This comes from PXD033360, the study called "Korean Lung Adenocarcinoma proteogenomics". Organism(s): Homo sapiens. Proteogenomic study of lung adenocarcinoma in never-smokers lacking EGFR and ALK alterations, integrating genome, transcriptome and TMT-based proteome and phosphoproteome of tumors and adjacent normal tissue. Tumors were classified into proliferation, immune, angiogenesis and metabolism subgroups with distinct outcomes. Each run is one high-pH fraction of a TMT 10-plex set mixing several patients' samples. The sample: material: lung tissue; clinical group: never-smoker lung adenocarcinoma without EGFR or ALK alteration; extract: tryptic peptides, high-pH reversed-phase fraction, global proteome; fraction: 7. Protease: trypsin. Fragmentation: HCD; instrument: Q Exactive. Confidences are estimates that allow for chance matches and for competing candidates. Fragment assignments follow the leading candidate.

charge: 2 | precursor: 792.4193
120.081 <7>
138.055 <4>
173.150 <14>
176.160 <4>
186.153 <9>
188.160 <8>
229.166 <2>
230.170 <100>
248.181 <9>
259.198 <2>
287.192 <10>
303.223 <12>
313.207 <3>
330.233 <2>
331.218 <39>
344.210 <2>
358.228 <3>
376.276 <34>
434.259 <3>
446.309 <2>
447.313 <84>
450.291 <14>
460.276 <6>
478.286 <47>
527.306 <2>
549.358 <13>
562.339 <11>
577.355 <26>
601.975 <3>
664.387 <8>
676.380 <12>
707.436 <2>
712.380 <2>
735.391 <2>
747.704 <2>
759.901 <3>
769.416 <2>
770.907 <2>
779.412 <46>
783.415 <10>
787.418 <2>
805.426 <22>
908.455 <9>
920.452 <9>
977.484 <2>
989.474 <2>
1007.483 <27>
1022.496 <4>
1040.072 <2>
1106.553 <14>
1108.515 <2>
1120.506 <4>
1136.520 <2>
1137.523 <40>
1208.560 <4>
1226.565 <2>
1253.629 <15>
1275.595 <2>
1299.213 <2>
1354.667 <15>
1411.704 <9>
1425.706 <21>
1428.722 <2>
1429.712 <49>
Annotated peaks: 230.170 cleaved tag | 447.313 y(2) | 478.286 b(2) | 779.412 b(5) | 1137.523 b(8) | 331.218 b(1) | 376.276 y(1) | 1007.483 y(7) | 577.355 b(3) | 805.426 y(5) | 1253.629 y(9) | 450.291 a(2) | 1106.553 y(8) | 549.358 a(3) | 676.380 y(4) | 303.223 a(1) | 562.339 y(3) | 783.415 p-H2O(2+) | 908.455 b(6) | 920.452 y(6) | 664.387 b(4) | 120.081 imm. F | 460.276 b(2)-H2O | 1208.560 b(9) | 1120.506 b(8)-NH3 | 1022.496 b(7) | 989.474 y(7)-H2O | 787.418 y(5)-H2O
Shortlist:
1. [TMT6plex]-TFVSDENDAK[TMT6plex] (0.99)
Chemical formula: C63[13C]8H112N14[15N]2O24; Error: -0.3 ppm; Intensity explained: 75%; Bond coverage: 9 of 9; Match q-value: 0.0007; Observed mass: 1582.824 Da; Peptide ends: one end was not made by the enzyme; Stretches of unproven order: none